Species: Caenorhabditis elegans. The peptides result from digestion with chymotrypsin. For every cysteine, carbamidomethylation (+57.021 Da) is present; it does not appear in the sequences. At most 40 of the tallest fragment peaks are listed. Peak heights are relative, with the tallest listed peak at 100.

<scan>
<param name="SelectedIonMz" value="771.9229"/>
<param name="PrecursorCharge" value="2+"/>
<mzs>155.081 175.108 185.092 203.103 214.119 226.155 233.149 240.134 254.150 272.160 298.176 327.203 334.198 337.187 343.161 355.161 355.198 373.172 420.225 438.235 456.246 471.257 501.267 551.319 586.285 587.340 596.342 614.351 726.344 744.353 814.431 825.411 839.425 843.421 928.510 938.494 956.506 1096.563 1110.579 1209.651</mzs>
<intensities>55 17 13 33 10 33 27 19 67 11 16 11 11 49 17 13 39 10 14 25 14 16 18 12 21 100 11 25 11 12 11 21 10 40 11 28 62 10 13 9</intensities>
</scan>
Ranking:
* AAAEKDGTVIPGVTTL: secure, 99%
Molecular formula: C67H115N17O24 | Precursor error: +0.8 ppm | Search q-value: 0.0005 | Protein match: Cysteine synthase 1 (cysl-1, Q93244) | Protein positions: 57-72 | Species: Caenorhabditis elegans | Observed mass: 1541.831 Da | Stretches of unproven order: G7-T8, P11-G12, T15-L16
Marked peaks:
155.081,internal PG
175.108,internal TT-CO
185.092,internal TT-H2O
203.103,internal TT
214.119,b3
233.149,y2
254.150,internal PGV
334.198,y3
343.161,b4
355.161,internal EKD-H2O
355.198,internal PGVT
373.172,internal EKD
456.246,internal PGVTT
471.257,b5
586.285,b6
587.340,y6
726.344,b8-H2O
744.353,b8
825.411,b9-H2O
843.421,b9
928.510,a10
938.494,b10-H2O
956.506,b10
1110.579,b12
1209.651,b13